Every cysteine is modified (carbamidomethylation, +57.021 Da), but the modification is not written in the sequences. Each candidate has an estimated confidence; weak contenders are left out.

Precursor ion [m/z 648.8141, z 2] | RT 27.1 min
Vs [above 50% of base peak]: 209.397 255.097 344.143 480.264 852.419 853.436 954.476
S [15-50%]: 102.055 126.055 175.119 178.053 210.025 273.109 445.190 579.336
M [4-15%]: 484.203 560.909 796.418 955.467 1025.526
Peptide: [+42.0106]-TEATGTDVPAHR, 99%
Mods: acetylation on the N-terminus
Precursor error: +2.4 ppm
Intensity explained: 54%
Backbone bonds with an ion: 6 of 11
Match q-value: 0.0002
Taxon: Amycolatopsis mediterranei
Measured neutral mass: 1295.614 Da
Order taken from the database: T1-E2, G5-D7, P9-H11
Fragment ions:
* 175.119 = y1
* 480.264 = y4
* 579.336 = y5
* 852.419 = y8
* 273.109 = b2
* 344.143 = b3
* 445.190 = b4
* 255.097 = b2-H2O
* 484.203 = b5-H2O
* 102.055 = imm(E)

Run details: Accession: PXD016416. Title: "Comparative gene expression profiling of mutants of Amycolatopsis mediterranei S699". organism=Amycolatopsis mediterranei S699. Cells lysed in SDS/DTT buffer with heat-freeze cycles and bead beating, acetone/TCA precipitation, trypsin digestion (in-solution or in-gel), nanoLC C18 reversed-phase with data-dependent MS/MS on an Orbitrap. Protease: trypsin. Tandem mass spectra were obtained on Q Exactive.